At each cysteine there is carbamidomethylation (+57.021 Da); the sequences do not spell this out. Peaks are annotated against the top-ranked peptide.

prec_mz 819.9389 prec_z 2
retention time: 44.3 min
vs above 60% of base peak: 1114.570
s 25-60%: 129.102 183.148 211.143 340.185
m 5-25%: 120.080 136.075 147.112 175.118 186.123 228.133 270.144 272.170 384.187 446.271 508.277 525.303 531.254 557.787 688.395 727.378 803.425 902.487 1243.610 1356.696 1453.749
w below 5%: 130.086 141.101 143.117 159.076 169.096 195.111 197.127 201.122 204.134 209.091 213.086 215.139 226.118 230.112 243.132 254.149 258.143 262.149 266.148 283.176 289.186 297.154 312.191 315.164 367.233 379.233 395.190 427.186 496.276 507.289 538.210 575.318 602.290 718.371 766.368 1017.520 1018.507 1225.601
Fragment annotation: {"b2-NH3": 169.096, "y1": 175.118, "int PL-CO": 183.148, "b2": 186.123, "int IS": 201.122, "int PL": 211.143, "int PD": 213.086, "int LE-CO": 215.139, "int LE": 243.132, "y2": 262.149, "b3-NH3": 266.148, "b3": 283.176, "int PLE": 340.185, "b4-NH3": 379.233, "y4": 446.271, "b5-H2O": 507.289, "b5-NH3": 508.277, "b5": 525.303, "y10++": 557.787, "y5": 575.318, "y6": 688.395, "y13-H2O++": 718.371, "y13++": 727.378, "y7": 803.425, "y8": 902.487, "y9": 1017.520, "y10": 1114.570, "y11-H2O": 1225.601, "y11": 1243.610, "y12": 1356.696, "y13": 1453.749}
Ranked matches:
1. GKPLEPDVDLEAISR - very high
PTMs: none; Molecular formula: C71H119N19O25; Calculated mass: 1637.8625 Da; Precursor error: +0.5 ppm; Bond coverage: 12 of 14; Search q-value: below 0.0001; Protein match: AAA+ ATPase domain-containing protein (PHATRDRAFT_17504, B7FPI1); Organism: Phaeodactylum tricornutum; Neutral mass: 1637.863 Da

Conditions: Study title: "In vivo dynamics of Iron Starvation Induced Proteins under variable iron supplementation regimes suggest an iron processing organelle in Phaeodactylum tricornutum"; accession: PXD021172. The material is from Phaeodactylum tricornutum. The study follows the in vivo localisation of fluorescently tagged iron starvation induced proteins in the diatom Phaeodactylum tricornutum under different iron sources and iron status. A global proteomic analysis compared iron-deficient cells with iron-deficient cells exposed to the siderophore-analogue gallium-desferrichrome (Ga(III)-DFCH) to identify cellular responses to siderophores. Experimental condition: material: cells. Protease for the digest: trypsin. Mass spectrometer used: Q Exactive Plus.